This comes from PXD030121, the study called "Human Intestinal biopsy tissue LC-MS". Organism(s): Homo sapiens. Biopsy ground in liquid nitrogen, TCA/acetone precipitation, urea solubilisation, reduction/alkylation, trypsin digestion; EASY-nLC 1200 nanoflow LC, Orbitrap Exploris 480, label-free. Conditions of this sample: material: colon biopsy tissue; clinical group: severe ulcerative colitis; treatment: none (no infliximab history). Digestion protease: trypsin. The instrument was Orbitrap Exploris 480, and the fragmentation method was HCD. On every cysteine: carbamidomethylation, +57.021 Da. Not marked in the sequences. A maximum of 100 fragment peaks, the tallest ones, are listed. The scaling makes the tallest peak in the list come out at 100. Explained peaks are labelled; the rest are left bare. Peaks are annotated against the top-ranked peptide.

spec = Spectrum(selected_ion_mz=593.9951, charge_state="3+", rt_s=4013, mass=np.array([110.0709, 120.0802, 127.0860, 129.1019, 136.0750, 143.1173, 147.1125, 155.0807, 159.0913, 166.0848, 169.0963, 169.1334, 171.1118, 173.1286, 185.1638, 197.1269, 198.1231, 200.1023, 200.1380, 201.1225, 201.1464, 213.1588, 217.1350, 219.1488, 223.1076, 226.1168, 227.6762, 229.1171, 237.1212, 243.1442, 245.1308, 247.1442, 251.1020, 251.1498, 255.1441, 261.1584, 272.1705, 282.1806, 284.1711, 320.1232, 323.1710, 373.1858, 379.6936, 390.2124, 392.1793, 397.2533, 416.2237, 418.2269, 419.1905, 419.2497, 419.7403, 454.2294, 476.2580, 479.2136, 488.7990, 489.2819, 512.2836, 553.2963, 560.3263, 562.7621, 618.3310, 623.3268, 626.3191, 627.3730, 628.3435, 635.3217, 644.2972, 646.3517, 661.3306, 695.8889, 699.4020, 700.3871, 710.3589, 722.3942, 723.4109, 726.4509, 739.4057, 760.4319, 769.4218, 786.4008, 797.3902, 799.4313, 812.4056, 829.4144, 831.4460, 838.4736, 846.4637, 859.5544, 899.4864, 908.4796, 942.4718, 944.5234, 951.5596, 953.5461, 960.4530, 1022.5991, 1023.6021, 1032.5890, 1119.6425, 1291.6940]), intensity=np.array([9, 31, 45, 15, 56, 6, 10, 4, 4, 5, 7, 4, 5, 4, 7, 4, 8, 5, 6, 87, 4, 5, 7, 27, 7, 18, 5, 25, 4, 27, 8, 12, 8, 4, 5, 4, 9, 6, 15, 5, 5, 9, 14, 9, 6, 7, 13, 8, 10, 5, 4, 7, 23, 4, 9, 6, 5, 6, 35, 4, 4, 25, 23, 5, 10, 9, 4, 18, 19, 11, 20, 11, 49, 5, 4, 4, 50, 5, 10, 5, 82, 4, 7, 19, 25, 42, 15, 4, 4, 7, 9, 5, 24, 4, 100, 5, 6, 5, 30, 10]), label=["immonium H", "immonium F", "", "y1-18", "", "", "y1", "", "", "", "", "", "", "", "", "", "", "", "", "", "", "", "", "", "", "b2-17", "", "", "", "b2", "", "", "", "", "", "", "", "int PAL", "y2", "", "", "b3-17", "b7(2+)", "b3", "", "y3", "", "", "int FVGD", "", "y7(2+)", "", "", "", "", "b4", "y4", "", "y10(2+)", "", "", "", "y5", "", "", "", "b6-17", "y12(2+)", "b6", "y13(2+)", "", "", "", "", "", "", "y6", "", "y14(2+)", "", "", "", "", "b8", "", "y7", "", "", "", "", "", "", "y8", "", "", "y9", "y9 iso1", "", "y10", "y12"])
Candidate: [Carbamyl]-AKFVGDPALVLNDIHK, low; AK[Carbamyl]FVGDPALVLNDIHK, low
These differ only in where the modification sits.
Taxon: Homo sapiens
Neutral mass: 1778.963 Da